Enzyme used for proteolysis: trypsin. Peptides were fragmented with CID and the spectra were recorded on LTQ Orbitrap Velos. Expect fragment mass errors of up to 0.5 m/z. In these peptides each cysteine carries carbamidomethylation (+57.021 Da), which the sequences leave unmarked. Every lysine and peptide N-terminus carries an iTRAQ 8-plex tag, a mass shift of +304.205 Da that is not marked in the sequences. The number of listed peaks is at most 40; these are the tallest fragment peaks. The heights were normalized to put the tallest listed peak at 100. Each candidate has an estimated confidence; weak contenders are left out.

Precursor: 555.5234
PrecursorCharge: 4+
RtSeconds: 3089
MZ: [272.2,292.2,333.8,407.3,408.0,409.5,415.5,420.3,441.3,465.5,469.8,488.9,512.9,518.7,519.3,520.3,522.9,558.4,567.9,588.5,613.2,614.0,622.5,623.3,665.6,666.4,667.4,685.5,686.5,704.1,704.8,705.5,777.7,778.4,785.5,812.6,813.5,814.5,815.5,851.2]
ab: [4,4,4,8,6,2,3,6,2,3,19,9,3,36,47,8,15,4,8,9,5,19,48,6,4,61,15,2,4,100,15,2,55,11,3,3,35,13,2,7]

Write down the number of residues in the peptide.
Its length is 15 residues.

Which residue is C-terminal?
Arginine (R).

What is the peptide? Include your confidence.
DVFFYQADDEHYIPR
Estimated probability: 99%

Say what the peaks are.
704.1 -> y11++ | 666.4 -> b3 | 777.7 -> y12++ | 622.5 -> y10++ | 519.3 -> b2 | 518.7 -> y12+++ | 813.5 -> b4 | 469.8 -> y11+++ | 522.9 -> y8++ | 814.5 -> y6 | 488.9 -> b5++ | 588.5 -> b7++ | 567.9 -> y13+++ | 520.3 -> b2 13C | 420.3 -> b1 | 558.4 -> y9++ | 272.2 -> y2 | 465.5 -> y7++ | 785.5 -> a4 | 685.5 -> y5 | 815.5 -> y6 13C